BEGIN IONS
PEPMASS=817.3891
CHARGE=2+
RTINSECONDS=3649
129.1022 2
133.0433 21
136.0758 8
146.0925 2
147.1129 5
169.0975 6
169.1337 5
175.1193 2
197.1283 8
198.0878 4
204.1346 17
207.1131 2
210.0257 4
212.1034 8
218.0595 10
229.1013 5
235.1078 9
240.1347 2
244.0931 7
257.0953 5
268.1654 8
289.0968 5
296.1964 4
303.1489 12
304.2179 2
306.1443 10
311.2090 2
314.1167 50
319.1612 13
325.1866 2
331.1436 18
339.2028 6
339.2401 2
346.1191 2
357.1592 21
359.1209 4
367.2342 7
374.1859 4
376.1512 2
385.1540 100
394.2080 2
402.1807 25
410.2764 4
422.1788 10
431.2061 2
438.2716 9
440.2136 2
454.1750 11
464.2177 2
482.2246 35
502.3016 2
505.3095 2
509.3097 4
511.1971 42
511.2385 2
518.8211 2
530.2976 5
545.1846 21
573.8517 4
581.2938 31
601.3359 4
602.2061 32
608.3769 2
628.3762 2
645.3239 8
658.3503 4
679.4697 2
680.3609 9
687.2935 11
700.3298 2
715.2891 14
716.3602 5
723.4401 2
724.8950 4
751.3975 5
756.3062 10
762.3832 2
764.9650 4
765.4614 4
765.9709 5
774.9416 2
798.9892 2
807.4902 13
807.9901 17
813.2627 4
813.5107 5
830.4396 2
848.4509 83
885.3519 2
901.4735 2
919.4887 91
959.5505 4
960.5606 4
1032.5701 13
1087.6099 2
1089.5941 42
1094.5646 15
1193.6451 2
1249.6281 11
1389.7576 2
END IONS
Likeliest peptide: C[+39.9949]IGAC[+57.0215]GIAPAVVYDGK - favoured, 75%
Observed mass: 1632.764 Da
Fragment annotation: 147.1129 (y1); 204.1346 (y2); 319.1612 (y3); 482.2246 (y4); 581.2938 (y5); 680.3609 (y6); 751.3975 (y7); 848.4509 (y8); 919.4887 (y9); 1032.5701 (y10); 1089.5941 (y11); 1249.6281 (y12); 257.0953 (b2); 314.1167 (b3); 385.1540 (b4); 545.1846 (b5); 602.2061 (b6); 715.2891 (b7); 129.1022 (y1-H2O); 464.2177 (y4-H2O); 830.4396 (y8-H2O); 901.4735 (y9-H2O); 229.1013 (a2); 357.1592 (a4); 687.2935 (a7); 169.0975 (internal AP); 218.0595 (internal C[+57.0215]G); 240.1347 (internal APA); 268.1654 (internal PAV); 289.0968 (internal GAC[+57.0215]); 331.1436 (internal C[+57.0215]GI); 339.2028 (internal GIAP); 346.1191 (internal GAC[+57.0215]G); 367.2342 (internal PAVV); 402.1807 (internal IGAC[+57.0215]); 530.2976 (internal PAVVY); 645.3239 (internal PAVVYD); 133.0433 (imm C(cam)); 136.0758 (imm Y)

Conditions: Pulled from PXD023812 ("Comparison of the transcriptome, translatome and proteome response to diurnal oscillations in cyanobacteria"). The sample was obtained from Synechocystis sp. PCC 6803 substr. GT-I. The enzyme used for digestion was trypsin. MS instrument: Q Exactive HF | fragmentation: HCD.